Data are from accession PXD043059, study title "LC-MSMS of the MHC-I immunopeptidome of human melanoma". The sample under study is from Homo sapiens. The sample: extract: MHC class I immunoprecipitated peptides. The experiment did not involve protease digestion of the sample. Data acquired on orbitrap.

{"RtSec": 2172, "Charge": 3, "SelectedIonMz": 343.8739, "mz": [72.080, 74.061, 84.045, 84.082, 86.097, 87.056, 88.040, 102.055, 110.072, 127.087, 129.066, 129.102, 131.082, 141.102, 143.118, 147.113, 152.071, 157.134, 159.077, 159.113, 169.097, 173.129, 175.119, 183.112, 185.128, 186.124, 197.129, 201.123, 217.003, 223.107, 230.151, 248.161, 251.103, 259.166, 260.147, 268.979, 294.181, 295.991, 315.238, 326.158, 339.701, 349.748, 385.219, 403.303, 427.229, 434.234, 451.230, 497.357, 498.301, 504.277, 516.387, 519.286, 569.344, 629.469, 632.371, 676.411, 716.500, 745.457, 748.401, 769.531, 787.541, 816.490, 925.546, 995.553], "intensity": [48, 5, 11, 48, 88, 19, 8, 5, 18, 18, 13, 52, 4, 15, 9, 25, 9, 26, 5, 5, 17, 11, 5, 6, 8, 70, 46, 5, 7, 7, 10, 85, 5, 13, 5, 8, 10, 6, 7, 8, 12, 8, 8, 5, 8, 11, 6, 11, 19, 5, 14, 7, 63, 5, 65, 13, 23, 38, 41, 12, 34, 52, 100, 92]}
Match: NVALIRDTK
Conf.: very strong
Other contenders: none
Modifications: none
Chemical formula: C44H80N14O14
Theoretical neutral mass: 1028.5978 Da
Error: +2.0 ppm
Explained intensity: 46%
Cleavages seen: 6 of 8
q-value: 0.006
Source protein: Muscleblind-like protein 3 (MBNL3, Q9NUK0)
Assignments: 147.113: y1; 74.061: y1(2+); 248.161: y2; 519.286: y4; 260.147: y4(2+); 632.371: y5; 745.457: y6; 816.490: y7; 129.102: y1-18; 230.151: y2-18; 87.056: a1; 186.124: a2; 385.219: internal-IRD; 498.301: internal-LIRD; 72.080: V immonium; 84.082: K-17 immonium; 86.097: L/I immonium; 88.040: D immonium